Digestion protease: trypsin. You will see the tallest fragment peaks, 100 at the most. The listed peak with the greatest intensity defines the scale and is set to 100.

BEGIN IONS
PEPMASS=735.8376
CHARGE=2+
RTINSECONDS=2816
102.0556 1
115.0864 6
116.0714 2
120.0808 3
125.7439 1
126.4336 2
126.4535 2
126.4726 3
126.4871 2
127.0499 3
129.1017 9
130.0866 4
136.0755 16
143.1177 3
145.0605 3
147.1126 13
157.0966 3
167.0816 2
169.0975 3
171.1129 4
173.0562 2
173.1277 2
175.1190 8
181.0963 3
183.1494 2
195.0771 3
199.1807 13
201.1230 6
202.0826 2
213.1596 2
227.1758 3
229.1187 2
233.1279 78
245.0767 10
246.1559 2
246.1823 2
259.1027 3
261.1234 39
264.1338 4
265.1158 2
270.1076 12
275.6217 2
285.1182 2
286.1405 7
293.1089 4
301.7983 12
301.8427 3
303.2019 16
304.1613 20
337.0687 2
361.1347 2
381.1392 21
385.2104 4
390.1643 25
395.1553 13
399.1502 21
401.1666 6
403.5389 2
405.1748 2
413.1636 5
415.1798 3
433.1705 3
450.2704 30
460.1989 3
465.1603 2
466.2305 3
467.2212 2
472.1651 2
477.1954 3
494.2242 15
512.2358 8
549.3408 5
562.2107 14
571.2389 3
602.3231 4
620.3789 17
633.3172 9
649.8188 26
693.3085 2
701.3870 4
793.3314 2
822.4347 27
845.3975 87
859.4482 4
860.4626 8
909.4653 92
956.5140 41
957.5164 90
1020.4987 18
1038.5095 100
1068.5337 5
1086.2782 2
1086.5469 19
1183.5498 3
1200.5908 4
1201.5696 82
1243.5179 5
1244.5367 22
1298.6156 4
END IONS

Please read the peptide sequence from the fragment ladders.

The neutral mass calculated from the precursor m/z 735.8376 and charge 2+ is 1469.661 Da.

y ladder as read from the C-terminus, with water plus a proton (19.018) as the base:
y1 147.1126: +128.0948 = K
y2 246.1823: +99.0697 = V
y3 303.2019: +57.0196 = G
y4 450.2704: +147.0685 = F
y5 549.3408: +99.0704 = V
y6 620.3789: +71.0381 = A
y8 822.4347: +202.0558 = maybe D + S; order not shown
y9 909.4653: +87.0306 = S
y10 1038.5095: +129.0442 = E
y11 1201.5696: +163.0601 = Y
y12 1298.6156: +97.0460 = P
What is left from the last y ion to MH+: 172.05 = maybe D + G; order not shown

From a start of one proton (1.007), the b ions read from the N-terminal end:
b2 173.0562: +172.0489 = maybe D + G; order not shown
b3 270.1076: +97.0514 = P
b4 433.1705: +163.0629 = Y
b5 562.2107: +129.0402 = E

These steps get as far as [172.0489]PYES[202.0558]AVFGVK, leaving the gaps open.

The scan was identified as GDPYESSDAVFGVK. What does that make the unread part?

- GD: calculated 172.048, observed 172.0489
- SD: calculated 202.059, observed 202.0558
Its calculated mass is 1469.667 Da, and the precursor gives 1469.661.

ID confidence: good, 90%
Identified fragments:
- imm(E), 102.0556
- imm(F), 120.0808
- y1-H2O, 129.1017
- y1-NH3, 130.0866
- imm(Y), 136.0755
- internal AV-CO, 143.1177
- a2, 145.0605
- y1, 147.1126
- internal AV, 171.1129
- b2, 173.0562
- internal PY-CO, 233.1279
- y2, 246.1823
- internal PY, 261.1234
- b3, 270.1076
- internal DAV, 286.1405
- y3, 303.2019
- internal SSDA, 361.1347
- internal PYE, 390.1643
- a4, 405.1748
- b4, 433.1705
- y4, 450.2704
- internal PYES, 477.1954
- y5, 549.3408
- b5, 562.2107
- y6, 620.3789
- y12 2+, 649.8188
- y8, 822.4347
- y9, 909.4653
- y10-H2O, 1020.4987
- y10, 1038.5095
- y11-H2O, 1183.5498
- y11, 1201.5696
- y12, 1298.6156
Probable co-eluting peptide: VGIDEPSAVNEIAR, charge 2, m/z 735.38; its peaks: b2 157.0966, y1 175.1190, y2 246.1559, b4 385.2104, y5 602.3231, y9 956.5140, y11 1200.5908